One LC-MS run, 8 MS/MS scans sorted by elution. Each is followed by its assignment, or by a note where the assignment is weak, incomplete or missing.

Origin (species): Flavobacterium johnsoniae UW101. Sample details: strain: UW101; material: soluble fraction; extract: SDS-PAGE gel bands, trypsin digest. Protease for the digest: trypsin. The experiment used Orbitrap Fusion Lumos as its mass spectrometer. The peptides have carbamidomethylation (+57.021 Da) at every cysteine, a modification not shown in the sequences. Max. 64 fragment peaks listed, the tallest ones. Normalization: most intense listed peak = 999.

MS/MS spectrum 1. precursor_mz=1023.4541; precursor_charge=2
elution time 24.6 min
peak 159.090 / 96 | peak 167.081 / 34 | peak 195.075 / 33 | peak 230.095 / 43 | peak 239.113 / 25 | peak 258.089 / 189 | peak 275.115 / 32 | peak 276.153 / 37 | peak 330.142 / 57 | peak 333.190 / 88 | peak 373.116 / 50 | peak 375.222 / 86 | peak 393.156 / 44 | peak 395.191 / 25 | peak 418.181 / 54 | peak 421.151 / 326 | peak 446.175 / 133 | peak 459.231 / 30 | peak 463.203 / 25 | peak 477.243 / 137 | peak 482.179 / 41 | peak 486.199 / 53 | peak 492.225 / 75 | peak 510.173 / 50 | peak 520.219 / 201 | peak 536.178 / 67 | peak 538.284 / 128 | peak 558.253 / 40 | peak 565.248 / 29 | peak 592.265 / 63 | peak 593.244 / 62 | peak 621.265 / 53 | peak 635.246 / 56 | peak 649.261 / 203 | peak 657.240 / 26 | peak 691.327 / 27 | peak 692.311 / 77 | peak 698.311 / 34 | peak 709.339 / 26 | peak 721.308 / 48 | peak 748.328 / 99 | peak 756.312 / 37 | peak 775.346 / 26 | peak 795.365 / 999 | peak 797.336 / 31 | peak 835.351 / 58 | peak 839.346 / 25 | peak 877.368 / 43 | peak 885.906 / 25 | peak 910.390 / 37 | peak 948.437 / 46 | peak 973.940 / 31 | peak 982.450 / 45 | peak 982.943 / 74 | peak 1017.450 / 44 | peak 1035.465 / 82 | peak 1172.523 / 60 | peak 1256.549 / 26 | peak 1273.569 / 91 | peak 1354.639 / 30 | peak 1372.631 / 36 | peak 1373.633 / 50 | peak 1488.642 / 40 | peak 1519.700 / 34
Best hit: QM[Oxidation]GGHFVTHSLNEDGSWK (prob. 99%)
Elemental formula: C88H128N26O29S
Theoretical neutral mass: 2044.9061 Da
Error: -6.1 ppm
Residues the ladder does not order: Q1-M2, G3-H5, G15-S16, W17-K18
Fragment assignments: y_2 333.19; y_4 477.24; y_5 592.27; y_6 721.31; y_7 835.35; y_8 948.44; y_9 1035.47; y_10 1172.52; y_11 1273.57; y_12 1372.63; y_13 1519.70; y_16^2 885.91; y_4-H2O 459.23; y_9-H2O 1017.45; y_11-NH3 1256.55; y_12-H2O 1354.64; b_2-H2O 258.09; b_4-NH3 373.12; b_5-CH4SO 463.20; b_5-NH3 510.17; b_6-NH3 657.24; b_7-CH4SO 709.34; b_7-NH3 756.31; immonium W 159.09; y_12 M+1 1373.63

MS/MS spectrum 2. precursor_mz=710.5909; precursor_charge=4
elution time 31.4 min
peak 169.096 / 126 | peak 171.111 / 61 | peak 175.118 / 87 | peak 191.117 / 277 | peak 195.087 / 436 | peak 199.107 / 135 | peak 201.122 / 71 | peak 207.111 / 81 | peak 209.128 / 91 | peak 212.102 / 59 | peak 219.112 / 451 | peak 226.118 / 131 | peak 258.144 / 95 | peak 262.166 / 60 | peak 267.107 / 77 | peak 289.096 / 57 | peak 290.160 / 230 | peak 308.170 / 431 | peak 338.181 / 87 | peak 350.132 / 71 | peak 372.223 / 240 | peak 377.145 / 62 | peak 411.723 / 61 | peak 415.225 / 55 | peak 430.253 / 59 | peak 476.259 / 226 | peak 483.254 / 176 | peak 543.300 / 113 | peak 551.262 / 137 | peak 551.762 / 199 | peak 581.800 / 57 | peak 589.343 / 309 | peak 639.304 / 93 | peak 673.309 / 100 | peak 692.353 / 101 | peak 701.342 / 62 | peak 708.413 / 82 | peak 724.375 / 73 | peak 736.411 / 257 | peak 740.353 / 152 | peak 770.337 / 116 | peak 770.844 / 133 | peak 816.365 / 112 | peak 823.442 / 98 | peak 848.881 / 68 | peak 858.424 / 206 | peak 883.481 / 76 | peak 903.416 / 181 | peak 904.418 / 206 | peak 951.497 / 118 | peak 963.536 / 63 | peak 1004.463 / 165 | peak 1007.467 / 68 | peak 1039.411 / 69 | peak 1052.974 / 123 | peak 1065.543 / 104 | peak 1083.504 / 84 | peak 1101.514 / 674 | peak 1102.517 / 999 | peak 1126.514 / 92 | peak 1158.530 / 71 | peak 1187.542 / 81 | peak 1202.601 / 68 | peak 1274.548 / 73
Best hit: HGIPAIFFFNGVHEDYHGKGDEPQK (prob. 90%)
Elemental formula: C131H183N35O37
Theoretical neutral mass: 2838.3514 Da
Error: -6.0 ppm
Residues the ladder does not order: H1-G2, P4-A5, F9-V12, H13-H17, G18-K19, G20-E22, P23-K25
Fragment assignments: y_3 372.22; y_6 673.31; y_8 858.42; y_13^2 770.34; b_2 195.09; b_3 308.17; b_5 476.26; b_6 589.34; b_7 736.41; b_8 883.48; y_2-NH3 258.14; y_4-H2O 483.25; b_3-H2O 290.16; a_7 708.41; y_13^2 M+1 770.84

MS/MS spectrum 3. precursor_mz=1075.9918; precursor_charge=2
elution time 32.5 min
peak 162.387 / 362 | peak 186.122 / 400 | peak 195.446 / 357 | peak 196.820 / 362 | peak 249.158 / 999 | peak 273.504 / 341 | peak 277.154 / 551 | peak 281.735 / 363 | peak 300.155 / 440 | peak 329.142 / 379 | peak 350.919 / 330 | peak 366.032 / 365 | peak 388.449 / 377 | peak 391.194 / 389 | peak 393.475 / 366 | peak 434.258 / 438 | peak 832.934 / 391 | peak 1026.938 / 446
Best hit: YINVDEFM[Oxidation]SQTSANTSVTK (prob. 60%)
Fragment assignments: y_4 434.26; b_2 277.15; b_3 391.19; a_2 249.16

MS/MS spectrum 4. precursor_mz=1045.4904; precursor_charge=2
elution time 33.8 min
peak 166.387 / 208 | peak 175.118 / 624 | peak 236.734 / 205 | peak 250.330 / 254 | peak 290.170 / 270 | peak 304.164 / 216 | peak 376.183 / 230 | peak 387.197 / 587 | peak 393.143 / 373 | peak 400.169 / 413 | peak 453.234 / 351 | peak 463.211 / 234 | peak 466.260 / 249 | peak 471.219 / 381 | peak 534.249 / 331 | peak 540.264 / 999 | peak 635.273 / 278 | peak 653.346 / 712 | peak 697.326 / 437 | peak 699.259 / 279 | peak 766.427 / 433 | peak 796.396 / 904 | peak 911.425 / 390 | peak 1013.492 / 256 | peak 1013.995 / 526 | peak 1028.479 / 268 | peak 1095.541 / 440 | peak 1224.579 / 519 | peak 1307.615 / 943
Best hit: FVGTGEKM[Oxidation]EAIDVFYPDR (prob. 90%)
Elemental formula: C94H140N22O30S
Theoretical neutral mass: 2088.9826 Da
Error: -7.8 ppm
Residues the ladder does not order: F1-G3, T4-M8, A10-I11, F14-Y15, P16-D17
Fragment assignments: y_1 175.12; y_3 387.20; y_5 697.33; y_6 796.40; y_7 911.43; y_9 1095.54; y_10 1224.58; b_3 304.16; y_11-CH4SO 1307.62; precursor-CH4SO^2 1013.49; precursor-CH4SO^2 M+1 1014.00

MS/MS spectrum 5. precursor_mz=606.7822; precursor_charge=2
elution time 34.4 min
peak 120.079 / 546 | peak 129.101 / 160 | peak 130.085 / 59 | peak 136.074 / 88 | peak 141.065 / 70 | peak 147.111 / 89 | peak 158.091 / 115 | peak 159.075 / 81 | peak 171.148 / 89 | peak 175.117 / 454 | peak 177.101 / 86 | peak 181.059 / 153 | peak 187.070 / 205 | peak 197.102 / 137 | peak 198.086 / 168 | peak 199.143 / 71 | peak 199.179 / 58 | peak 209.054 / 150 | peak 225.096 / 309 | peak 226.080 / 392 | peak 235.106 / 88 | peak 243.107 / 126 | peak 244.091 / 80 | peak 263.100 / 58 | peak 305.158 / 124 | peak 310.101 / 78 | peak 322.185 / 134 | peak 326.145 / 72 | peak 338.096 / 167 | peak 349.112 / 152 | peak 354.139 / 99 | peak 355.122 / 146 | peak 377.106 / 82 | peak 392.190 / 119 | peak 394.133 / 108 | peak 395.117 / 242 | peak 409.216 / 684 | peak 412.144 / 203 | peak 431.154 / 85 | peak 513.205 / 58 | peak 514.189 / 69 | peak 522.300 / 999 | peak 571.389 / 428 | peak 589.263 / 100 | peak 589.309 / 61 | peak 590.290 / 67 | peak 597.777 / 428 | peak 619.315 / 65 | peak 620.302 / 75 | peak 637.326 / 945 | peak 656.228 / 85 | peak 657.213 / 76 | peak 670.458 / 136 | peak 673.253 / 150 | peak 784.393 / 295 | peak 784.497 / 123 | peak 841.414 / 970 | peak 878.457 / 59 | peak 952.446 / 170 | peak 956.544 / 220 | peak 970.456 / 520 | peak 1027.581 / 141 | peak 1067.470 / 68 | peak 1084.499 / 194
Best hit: QNEGFDISFR (prob. 99%)
Elemental formula: C53H77N15O18
Theoretical neutral mass: 1211.5571 Da
Error: -6.0 ppm
Residues the ladder does not order: none
Fragment assignments: y_1 175.12; y_2 322.19; y_3 409.22; y_4 522.30; y_5 637.33; y_6 784.39; y_7 841.41; y_8 970.46; y_9 1084.50; b_2 243.11; y_1-NH3 158.09; y_2-NH3 305.16; y_3-NH3 392.19; y_5-H2O 619.32; y_5-NH3 620.30; y_8-H2O 952.45; y_9-NH3 1067.47; b_2-H2O 225.10; b_2-NH3 226.08; b_3-H2O 354.14; b_3-NH3 355.12; b_4-NH3 412.14; b_6-H2O 673.25; precursor-H2O^2 597.78; int(SF) 235.11; int(NE) 244.09; int(FD) 263.10; immonium F 120.08
Likely co-fragmented peptide: GEAGDNVGLLLR, charge 2, m/z 607.33; its peaks: b_2 187.07; y_5 571.39; y_6 670.46; y_7 784.50; y_9 956.54; y_10 1027.58

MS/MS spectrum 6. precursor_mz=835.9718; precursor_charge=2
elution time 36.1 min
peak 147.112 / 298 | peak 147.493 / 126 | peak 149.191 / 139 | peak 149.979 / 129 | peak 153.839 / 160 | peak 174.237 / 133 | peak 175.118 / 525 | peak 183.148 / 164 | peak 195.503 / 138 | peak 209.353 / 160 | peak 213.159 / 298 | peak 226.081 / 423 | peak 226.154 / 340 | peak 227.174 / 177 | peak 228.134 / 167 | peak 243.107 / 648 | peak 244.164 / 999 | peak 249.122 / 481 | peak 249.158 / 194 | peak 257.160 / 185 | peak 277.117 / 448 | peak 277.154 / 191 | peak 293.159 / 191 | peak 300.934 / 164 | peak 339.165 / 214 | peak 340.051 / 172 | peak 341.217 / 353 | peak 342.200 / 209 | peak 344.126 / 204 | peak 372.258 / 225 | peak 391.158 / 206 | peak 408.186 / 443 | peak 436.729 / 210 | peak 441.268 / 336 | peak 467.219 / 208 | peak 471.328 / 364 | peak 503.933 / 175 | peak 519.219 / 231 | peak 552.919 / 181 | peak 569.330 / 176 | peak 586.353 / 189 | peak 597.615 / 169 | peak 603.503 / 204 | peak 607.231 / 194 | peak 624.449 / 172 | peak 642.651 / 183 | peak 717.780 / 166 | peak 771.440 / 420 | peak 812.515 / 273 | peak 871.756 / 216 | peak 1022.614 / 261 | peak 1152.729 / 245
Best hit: FENQLQVILDVKPK (prob. 99%)
Elemental formula: C77H127N19O22
Theoretical neutral mass: 1669.9403 Da
Error: -6.7 ppm
Residues the ladder does not order: F1-E2, L5-V7
Fragment assignments: y_1 147.11; y_2 244.16; y_3 372.26; y_4 471.33; y_5 586.35; y_7 812.52; y_10 1152.73; b_2 277.12; b_3 391.16; b_4 519.22; y_2-H2O 226.15; y_5-NH3 569.33; y_9-NH3 1022.61; a_2 249.12; int(LQV) 341.22; int(ILD) 342.20; int(VILD) 441.27

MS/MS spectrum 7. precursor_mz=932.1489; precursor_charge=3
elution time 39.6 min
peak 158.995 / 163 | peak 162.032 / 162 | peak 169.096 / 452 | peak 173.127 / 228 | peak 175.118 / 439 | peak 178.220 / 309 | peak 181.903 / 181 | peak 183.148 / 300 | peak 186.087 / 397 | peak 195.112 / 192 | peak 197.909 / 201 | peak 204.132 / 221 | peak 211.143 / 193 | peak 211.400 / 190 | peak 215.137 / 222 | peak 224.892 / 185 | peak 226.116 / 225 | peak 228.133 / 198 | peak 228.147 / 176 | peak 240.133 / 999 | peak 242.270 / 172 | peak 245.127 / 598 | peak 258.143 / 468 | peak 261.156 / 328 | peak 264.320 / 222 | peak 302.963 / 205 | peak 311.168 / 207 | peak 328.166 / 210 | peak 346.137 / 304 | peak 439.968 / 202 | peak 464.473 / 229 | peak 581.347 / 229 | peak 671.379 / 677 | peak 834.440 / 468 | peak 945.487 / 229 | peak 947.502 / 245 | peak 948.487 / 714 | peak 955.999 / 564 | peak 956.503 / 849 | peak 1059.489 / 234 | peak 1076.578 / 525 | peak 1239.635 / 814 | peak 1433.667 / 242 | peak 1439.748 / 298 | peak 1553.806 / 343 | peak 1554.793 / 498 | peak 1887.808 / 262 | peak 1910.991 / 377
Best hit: VSAIDNANVPFINSLYKNYPSAQLR (prob. 90%)
Elemental formula: C126H196N34O38
Theoretical neutral mass: 2793.4450 Da
Error: -7.2 ppm
Residues the ladder does not order: V1-A3, I4-V9, P10-I12, S14-L15, P20-L24
Fragment assignments: y_1 175.12; y_6 671.38; y_7 834.44; y_8 948.49; y_9 1076.58; y_10 1239.64; y_12 1439.75; y_13 1553.81; y_16 1910.99; y_16^2 956.00; b_3 258.14; y_16-NH3^2 947.50; b_2-H2O 169.10; b_3-H2O 240.13; int(NA) 186.09; int(IN) 228.13; int(PF) 245.13; int(FI) 261.16; int(NVP) 311.17; y_16^2 M+1 956.50

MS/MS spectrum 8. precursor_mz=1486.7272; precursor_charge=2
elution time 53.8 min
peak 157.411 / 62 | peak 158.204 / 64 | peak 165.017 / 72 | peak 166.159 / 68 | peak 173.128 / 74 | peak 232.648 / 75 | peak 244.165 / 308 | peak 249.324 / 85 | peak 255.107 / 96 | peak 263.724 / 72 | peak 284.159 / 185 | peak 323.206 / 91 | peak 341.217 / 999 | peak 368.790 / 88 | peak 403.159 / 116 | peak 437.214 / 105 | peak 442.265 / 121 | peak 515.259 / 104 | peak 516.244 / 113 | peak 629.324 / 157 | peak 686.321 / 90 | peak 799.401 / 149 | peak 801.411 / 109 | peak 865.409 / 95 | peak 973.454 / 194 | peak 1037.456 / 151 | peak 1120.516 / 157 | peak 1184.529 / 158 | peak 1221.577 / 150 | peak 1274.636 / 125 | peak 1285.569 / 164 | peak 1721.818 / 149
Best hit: ITSINGTFILQGSNQITFGDFEM[Oxidation]TPPK (prob. 90%)
Elemental formula: C133H206N32O43S
Theoretical neutral mass: 2971.4637 Da
Error: -8.0 ppm
Residues the ladder does not order: I1-I16, G19-D20, F21-M23, P26-K27
Fragment assignments: y_2 244.17; y_3 341.22; y_4 442.27; y_7 865.41; y_9 1037.46; y_10 1184.53; y_11 1285.57; y_3-H2O 323.21; y_7-CH4SO 801.41; y_9-CH4SO 973.45; y_11-CH4SO 1221.58; b_3-H2O 284.16